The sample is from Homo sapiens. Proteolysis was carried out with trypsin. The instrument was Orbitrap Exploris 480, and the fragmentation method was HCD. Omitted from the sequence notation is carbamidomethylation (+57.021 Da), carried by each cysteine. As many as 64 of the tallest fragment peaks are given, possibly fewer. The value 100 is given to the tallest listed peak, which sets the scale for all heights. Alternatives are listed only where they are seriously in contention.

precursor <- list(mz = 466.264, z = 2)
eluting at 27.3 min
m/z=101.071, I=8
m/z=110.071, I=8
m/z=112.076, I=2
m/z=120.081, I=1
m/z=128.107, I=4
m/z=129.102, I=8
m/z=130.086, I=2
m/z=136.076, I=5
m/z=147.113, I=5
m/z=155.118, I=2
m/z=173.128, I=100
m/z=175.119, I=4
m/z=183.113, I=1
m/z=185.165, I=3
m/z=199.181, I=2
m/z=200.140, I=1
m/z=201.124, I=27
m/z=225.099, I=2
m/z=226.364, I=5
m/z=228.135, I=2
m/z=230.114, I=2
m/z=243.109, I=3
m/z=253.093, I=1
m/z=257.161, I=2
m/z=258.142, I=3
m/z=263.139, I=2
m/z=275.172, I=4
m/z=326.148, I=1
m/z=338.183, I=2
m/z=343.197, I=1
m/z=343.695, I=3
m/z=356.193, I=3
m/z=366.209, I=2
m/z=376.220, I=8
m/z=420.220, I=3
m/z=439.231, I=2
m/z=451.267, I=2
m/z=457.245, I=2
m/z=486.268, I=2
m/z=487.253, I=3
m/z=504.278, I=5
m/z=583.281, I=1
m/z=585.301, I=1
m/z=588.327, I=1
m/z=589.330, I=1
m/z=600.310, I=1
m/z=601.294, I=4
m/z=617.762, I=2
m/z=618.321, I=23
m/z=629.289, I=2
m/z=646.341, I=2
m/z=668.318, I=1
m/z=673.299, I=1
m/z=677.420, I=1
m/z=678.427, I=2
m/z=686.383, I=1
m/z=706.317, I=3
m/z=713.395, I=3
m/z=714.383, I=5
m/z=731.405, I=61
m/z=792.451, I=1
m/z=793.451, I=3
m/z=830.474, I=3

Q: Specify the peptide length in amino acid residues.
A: It has 8 residues.

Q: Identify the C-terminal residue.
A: Lysine (K).

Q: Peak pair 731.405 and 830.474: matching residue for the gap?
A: The match is valine (V): gap 99.069, residue mass 99.068.

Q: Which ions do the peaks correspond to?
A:
101.07  immonium Q
129.10  y1-H2O
130.09  y1-NH3
147.11  y1
173.13  a2
183.11  b2-H2O
200.14  internal-IN-CO
201.12  b2
228.14  internal-IN
230.11  internal-QT
243.11  internal-NQ
257.16  y2-H2O
258.14  y2-NH3
275.17  y2
356.19  internal-INQ
366.21  y6(2+)
376.22  y3
457.25  internal-INQT
486.27  y4-H2O
487.25  y4-NH3
504.28  y4
600.31  y5-H2O
601.29  y5-NH3
618.32  y5
713.40  y6-H2O
714.38  y6-NH3
731.41  y6
830.47  y7

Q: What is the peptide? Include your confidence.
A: TVINQTQK
P(correct): 0.99

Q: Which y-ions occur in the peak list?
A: y1, y2, y3, y4, y5, y6 and y7.

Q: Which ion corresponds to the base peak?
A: Identity of m/z 173.128: a2 - the first 2 residues (TV), charge 1+, minus CO.